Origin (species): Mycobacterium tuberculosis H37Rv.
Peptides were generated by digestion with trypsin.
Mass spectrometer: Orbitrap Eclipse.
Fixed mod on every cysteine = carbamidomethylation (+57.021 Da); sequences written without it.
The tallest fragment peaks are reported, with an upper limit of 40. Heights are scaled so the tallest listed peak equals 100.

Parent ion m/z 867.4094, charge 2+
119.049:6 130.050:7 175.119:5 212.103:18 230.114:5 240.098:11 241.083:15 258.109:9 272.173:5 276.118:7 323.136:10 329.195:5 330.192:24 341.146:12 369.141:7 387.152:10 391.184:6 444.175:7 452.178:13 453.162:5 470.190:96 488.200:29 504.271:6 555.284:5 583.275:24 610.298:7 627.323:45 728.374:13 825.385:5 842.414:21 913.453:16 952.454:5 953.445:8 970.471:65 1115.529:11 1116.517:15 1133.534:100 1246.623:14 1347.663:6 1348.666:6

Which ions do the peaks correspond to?
- y1 +R, 175.12
- y2 +P, 272.17
- y3 +G, 329.20
- y7, 627.32
- y8 +T, 728.37
- y9 +N, 842.41
- y10 +A, 913.45
- y11 +G, 970.47
- y12 +Y, 1133.53
- y13 +I, 1246.62
- y14 +T, 1347.66
- b1 +(ac)-S, 130.05
- b3 +EQ, 387.15
- b4 +T, 488.20
- y7-NH3, 610.30
- y9-NH3, 825.39
- y11-H2O, 952.45
- y11-NH3, 953.45
- y12-H2O, 1115.53
- y12-NH3, 1116.52
- b2-H2O, 241.08
- b3-H2O, 369.14
- b4-H2O, 470.19
- b5-H2O, 583.28
- PGG internal, 212.10
- QT internal, 230.11
- EQ-H2O internal, 240.10
- EQ internal, 258.11
- y14 M+1, 1348.67

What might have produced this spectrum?
(ac)-SEQTIYGANTPGGSGPR [98%]